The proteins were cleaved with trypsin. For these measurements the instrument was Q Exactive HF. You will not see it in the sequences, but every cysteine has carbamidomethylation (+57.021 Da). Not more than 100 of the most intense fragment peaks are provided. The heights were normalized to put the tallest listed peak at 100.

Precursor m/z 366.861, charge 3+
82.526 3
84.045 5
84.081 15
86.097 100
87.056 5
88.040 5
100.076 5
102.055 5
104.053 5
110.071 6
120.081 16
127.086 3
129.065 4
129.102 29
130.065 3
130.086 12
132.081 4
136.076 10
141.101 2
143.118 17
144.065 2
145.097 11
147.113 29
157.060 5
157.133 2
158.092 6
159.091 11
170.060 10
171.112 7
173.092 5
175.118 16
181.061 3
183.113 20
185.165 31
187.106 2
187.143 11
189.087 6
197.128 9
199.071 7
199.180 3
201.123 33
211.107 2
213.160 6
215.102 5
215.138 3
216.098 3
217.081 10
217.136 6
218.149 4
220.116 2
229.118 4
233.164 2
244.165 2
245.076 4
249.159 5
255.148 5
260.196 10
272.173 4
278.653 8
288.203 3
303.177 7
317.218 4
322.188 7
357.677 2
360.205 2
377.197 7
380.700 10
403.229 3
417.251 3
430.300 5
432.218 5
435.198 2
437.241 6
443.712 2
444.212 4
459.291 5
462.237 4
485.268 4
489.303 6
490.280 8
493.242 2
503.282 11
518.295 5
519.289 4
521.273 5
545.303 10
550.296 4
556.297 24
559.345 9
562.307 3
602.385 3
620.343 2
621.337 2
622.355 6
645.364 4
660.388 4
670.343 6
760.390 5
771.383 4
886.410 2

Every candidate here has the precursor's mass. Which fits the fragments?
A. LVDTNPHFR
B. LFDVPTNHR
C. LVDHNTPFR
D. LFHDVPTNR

A - LVDTNPHFR.

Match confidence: 99%
Assigned peaks: y1 at 175.118, y2 at 322.188, y4 at 556.297, y4++ at 278.653, y5 at 670.343, y6 at 771.383, y7 at 886.410, y7++ at 443.712, y8++ at 493.242, b2 at 213.160, y1-NH3 at 158.092, y6-H2O++ at 377.197, y7-NH3++ at 435.198, a2 at 185.165, immonium L/I at 86.097, immonium N at 87.056, immonium D at 88.040, immonium H at 110.071, immonium F at 120.081